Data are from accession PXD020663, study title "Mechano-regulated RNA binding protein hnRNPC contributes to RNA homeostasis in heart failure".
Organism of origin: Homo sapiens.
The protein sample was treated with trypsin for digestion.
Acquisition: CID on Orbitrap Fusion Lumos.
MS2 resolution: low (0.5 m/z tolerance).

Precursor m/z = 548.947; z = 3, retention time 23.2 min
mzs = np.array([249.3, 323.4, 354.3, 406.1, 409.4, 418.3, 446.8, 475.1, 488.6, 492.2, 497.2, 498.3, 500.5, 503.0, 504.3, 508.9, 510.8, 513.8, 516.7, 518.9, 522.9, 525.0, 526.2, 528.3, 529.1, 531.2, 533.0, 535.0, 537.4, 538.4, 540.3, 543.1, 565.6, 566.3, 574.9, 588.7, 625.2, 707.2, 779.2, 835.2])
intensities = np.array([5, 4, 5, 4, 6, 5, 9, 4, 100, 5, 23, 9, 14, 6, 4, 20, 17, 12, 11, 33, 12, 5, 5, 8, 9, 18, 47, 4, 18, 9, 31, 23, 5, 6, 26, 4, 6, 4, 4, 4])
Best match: (+304.21)-GDETQGQQPPQR (70%)
Neutral mass: 1643.819 Da
Explained peaks: 249.3 is y_4++, 446.8 is b_6++, 497.2 is y_4+, 498.3 is y_4+ iso1, 510.8 is b_7++, 543.1 is prec-H2O+++, 574.9 is b_8++, 625.2 is y_5+, 707.2 is b_4+